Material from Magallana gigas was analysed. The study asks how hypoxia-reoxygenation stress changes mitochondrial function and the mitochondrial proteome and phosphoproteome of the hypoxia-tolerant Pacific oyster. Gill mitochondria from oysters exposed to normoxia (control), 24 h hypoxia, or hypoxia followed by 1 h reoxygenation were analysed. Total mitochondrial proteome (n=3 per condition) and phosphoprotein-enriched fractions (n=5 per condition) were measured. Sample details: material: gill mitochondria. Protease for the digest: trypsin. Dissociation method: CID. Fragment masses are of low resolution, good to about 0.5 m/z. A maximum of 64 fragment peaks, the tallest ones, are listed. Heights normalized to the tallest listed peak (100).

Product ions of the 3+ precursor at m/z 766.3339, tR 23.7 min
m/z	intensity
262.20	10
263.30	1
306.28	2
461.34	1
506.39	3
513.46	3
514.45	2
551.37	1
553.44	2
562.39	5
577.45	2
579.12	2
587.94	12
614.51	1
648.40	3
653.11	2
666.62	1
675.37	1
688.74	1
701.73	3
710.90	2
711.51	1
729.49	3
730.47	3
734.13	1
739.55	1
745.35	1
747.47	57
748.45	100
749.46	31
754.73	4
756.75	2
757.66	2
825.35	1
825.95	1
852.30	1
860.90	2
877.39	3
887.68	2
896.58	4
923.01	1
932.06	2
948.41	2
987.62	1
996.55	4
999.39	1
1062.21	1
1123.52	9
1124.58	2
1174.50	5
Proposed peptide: M(ox)TTRTEGQSDPEANDAAAEMR (prob. 0.99)
Modified residues: oxidation on M1
Molecular formula: C88H145N29O39S2
Calculated mass: 2295.9696 Da
Matched intensity: 16%
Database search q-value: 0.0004
Order taken from the database: M1-D10, P11-E12, N14-D15, M20-R21
Annotated peaks:
553.44,b10-H2O++
562.39,b10++
587.94,y11++
648.40,y6
877.39,y8
932.06,b18++
948.41,y9
996.55,b19++
1123.52,b10
1124.58,b10 iso1
1174.50,y11